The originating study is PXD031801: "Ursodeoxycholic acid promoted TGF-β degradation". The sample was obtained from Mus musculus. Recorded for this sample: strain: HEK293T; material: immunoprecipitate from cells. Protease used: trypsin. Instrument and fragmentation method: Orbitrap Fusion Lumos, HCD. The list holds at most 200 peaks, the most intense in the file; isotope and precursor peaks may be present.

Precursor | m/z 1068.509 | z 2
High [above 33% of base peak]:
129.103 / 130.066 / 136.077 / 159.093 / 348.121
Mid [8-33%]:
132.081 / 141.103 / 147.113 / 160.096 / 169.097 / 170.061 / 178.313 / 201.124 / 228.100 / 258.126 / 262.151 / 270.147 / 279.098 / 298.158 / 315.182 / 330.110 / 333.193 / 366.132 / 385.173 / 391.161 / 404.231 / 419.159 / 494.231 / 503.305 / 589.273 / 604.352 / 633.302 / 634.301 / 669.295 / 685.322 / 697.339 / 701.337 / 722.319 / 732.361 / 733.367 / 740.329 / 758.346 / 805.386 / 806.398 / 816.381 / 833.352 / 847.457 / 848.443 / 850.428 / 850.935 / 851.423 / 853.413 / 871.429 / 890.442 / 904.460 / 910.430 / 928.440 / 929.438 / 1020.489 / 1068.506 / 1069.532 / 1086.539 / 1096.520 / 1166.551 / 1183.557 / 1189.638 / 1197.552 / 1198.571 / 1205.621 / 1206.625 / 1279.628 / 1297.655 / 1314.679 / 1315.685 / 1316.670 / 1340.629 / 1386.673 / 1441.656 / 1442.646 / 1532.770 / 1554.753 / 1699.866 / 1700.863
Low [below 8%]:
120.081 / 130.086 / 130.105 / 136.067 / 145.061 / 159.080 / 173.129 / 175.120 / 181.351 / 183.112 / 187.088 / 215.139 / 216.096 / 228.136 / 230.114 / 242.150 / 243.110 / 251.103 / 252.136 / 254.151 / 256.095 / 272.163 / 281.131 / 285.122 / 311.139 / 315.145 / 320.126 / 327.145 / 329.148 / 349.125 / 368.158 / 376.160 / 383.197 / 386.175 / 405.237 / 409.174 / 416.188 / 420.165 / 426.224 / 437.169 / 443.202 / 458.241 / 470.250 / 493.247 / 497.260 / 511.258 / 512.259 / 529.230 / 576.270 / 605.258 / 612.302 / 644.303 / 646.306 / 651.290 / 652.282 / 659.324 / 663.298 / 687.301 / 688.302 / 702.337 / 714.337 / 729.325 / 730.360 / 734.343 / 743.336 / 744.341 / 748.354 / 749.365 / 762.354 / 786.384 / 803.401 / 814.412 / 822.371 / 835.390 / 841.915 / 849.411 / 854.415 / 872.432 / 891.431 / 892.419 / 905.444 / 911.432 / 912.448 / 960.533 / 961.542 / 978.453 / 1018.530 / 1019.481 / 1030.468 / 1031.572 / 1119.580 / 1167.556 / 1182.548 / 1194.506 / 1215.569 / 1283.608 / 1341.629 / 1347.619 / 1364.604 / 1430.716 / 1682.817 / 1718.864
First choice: YDSAPATDGS(-h2o)GTALGWTVAWK [leaning, 80%]
Peak assignments:
y1-H2O: 129.103
y1-NH3: 130.086
y1-H2O isotope: 130.105
immonium Y: 136.077
y1: 147.113
immonium W: 159.093
immonium W isotope: 160.096
internal S(-h2o)GT: 228.100
internal GTA: 230.114
internal ALG: 242.150
a2: 251.103
internal PAT-H2O: 252.136
internal TVA-H2O: 254.151
internal PAT: 270.147
internal TVA: 272.163
b2: 279.098
internal GS(-h2o)GT: 285.122
y2-H2O: 315.182
y2: 333.193
b3-H2O: 348.121
b3-H2O isotope: 349.125
b3: 366.132
internal PATD: 385.173
internal PATD isotope: 386.175
y3: 404.231
y3 isotope: 405.237
a4: 409.174
b4-H2O: 419.159
b4-H2O isotope: 420.165
b4: 437.169
internal LGWT: 458.241
y4: 503.305
y5: 604.352
b6: 605.258
y17-NH3²⁺: 841.915
y7: 847.457
y17²⁺: 850.428
y17²⁺ isotope: 850.935
y8: 960.533
y8 isotope: 961.542
y20-NH3²⁺: 978.453
y9: 1031.572
precursor²⁺: 1068.506
y11: 1189.638
y13: 1315.685
y14: 1430.716
y17-NH3: 1682.817
y17: 1699.866
y17 isotope: 1700.863